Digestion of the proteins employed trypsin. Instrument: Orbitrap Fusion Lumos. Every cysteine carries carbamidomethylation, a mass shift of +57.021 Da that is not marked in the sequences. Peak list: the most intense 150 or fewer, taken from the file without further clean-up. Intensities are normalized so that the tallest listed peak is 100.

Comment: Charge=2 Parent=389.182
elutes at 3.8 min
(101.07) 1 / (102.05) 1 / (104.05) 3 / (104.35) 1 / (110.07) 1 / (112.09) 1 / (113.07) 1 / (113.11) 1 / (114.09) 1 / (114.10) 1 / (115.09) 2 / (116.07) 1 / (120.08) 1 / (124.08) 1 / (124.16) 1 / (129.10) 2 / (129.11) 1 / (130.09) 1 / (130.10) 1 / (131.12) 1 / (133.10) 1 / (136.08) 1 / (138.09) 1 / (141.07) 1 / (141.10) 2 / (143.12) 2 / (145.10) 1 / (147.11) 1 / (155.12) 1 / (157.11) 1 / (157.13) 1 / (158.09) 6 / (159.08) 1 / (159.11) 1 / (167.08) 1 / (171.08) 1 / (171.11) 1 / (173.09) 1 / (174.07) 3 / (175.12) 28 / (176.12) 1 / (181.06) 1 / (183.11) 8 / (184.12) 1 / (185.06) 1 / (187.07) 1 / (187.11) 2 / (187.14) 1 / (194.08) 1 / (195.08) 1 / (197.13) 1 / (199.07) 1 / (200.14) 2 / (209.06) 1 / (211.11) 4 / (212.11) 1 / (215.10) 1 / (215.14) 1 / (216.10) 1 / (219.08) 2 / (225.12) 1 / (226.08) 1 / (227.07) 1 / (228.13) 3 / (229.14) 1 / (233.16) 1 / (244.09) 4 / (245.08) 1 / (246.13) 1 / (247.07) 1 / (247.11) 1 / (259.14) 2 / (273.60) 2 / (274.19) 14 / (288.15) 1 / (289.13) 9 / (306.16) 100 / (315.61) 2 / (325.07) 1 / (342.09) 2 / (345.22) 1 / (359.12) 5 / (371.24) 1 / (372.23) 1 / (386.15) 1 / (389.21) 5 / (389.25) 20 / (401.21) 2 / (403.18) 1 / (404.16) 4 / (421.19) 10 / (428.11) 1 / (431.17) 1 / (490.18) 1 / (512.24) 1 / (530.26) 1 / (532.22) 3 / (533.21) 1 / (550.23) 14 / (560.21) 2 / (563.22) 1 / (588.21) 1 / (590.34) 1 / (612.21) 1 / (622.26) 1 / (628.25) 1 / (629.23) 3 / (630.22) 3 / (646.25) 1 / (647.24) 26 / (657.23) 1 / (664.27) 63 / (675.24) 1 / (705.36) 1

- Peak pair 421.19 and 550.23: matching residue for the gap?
  Taking the difference yields 129.04, in agreement with glutamate (E), residue mass 129.04.

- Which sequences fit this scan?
  LGGENCK (confidence 0.85)

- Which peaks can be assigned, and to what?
  102.05 immonium E, 129.10 y1-H2O, 130.09 y1-NH3, 143.12 a2, 147.11 y1, 171.11 b2, 200.14 a3, 226.08 int. GGE-H2O, 228.13 b3, 229.14 b3+i, 244.09 int. GGE, 289.13 y2-H2O, 403.18 y3-H2O, 404.16 y3-NH3, 421.19 y3, 532.22 y4-H2O, 550.23 y4, 647.24 y6-NH3, 664.27 y6

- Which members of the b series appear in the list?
  b2 and b3.

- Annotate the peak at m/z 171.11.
  The ion b2 accounts for m/z 171.11: the first 2 residues (LG), charge 1+.

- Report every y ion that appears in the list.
  y1, y3, y4 and y6.

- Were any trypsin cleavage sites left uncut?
  No site was missed.